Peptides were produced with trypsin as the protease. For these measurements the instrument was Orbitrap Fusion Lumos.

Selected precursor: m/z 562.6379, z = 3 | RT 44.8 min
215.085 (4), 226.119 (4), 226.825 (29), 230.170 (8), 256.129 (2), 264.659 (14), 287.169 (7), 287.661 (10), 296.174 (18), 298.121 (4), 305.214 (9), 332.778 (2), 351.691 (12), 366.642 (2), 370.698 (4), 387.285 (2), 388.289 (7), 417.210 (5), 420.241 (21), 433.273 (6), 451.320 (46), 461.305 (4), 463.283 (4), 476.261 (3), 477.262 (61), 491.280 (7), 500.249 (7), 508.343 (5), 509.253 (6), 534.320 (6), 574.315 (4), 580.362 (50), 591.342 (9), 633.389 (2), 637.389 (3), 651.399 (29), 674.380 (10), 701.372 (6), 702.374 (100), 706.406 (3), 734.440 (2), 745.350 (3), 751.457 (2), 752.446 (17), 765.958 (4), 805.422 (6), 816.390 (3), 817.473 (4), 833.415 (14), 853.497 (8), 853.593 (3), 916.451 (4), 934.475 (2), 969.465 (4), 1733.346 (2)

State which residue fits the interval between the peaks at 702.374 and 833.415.
The difference is 131.041, which corresponds to methionine (M), residue mass 131.040.

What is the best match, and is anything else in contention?
(tmtpro)-DGPQMTTAEK(tmtpro), 99%

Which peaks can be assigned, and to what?
226.12 (PQ internal); 305.21 (whole tag); 420.24 (b(1)); 451.32 (y(1)); 477.26 (b(2)); 574.32 (b(3)); 580.36 (y(2)); 633.39 (y(3)-H2O); 651.40 (y(3)); 674.38 (a(4)); 702.37 (b(4)); 734.44 (y(4)-H2O); 752.45 (y(4)); 805.42 (a(5)); 816.39 (b(5)-NH3); 833.42 (b(5)); 853.50 (y(5)); 916.45 (b(6)-H2O)

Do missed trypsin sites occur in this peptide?
Missed sites: 0.

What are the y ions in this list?
y1, y2, y3, y4 and y5.

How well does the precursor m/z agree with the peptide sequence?
The calculated m/z equals 562.6390; accordingly, the error equals -1.9 ppm.